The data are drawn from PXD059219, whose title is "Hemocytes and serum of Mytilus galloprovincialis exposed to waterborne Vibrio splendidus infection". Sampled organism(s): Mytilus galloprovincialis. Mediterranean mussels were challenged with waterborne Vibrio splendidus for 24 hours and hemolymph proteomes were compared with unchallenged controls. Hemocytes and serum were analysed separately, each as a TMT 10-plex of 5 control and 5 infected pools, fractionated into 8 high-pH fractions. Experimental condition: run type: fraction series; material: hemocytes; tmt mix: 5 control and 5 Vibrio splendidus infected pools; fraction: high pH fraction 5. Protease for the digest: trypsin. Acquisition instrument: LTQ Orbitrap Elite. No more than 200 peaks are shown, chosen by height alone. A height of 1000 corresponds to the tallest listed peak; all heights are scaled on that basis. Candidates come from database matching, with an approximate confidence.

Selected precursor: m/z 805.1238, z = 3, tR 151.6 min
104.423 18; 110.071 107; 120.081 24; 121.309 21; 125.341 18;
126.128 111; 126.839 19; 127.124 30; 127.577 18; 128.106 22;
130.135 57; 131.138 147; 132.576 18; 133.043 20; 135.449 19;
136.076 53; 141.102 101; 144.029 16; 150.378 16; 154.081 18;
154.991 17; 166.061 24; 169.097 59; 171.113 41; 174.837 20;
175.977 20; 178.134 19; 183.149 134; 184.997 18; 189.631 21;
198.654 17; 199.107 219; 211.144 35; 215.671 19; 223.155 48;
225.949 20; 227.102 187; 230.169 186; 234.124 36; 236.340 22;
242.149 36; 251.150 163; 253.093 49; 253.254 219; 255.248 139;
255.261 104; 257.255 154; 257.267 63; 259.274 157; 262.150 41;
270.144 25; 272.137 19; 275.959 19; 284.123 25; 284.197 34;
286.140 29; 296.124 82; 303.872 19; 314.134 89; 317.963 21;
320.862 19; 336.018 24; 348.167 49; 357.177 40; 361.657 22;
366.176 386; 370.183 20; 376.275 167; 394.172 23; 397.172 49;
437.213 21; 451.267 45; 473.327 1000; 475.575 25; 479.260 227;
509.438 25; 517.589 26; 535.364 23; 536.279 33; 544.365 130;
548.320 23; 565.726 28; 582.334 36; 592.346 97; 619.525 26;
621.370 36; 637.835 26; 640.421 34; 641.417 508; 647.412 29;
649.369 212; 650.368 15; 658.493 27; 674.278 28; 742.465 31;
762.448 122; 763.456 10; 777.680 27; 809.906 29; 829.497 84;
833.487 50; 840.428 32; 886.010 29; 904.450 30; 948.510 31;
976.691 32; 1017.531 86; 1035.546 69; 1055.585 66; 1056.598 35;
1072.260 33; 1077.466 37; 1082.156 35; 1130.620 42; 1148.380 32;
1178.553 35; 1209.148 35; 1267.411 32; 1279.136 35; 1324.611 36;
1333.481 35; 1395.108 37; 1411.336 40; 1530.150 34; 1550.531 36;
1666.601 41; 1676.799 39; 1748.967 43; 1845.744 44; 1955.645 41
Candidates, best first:
1. LHDLIGLADSIPLPESTPAPK[TMT6plex] (0.99)
Calculated monoisotopic mass: 2412.3467 Da | Precursor error: +1.2 ppm | Share of listed intensity explained: 64% | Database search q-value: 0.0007 | From protein: Vacuolar protein sorting-associated protein 13A/C (MGAL_10B070249, A0A8B6GML2) | Location: 794-814 | Species: Mytilus galloprovincialis | Measured neutral mass: 2412.350 Da | Stretches of unproven order: L1-H2, I11-L13, P14-E15
Marked peaks: [(376.275, "y(1)"), (473.327, "y(2)"), (544.365, "y(3)"), (641.417, "y(4)"), (742.465, "y(5)"), (829.497, "y(6)"), (1055.585, "y(8)"), (251.150, "b(2)"), (366.176, "b(3)"), (479.260, "b(4)"), (592.346, "b(5)"), (649.369, "b(6)"), (762.448, "b(7)"), (833.487, "b(8)"), (948.510, "b(9)"), (1035.546, "b(10)"), (348.167, "b(3)-H2O"), (1017.531, "b(10)-H2O"), (1130.620, "b(11)-H2O"), (223.155, "a(2)"), (451.267, "a(4)"), (621.370, "a(6)"), (141.102, "internal-PA-CO"), (169.097, "internal-PA"), (171.113, "internal-IG"), (183.149, "internal-IP-CO"), (199.107, "internal-TP"), (211.144, "internal-IP"), (227.102, "internal-PE"), (242.149, "internal-GLA"), (253.093, "internal-HD"), (270.144, "internal-TPA"), (284.197, "internal-LIG"), (286.140, "internal-STP"), (296.124, "internal-PES-H2O"), (314.134, "internal-PES"), (357.177, "internal-GLAD"), (110.071, "immonium H"), (230.169, "tag ion"), (126.128, "tag reporter"), (127.124, "tag reporter"), (130.135, "tag reporter"), (131.138, "tag reporter"), (650.368, "b(6) isotope"), (763.456, "b(7) isotope")]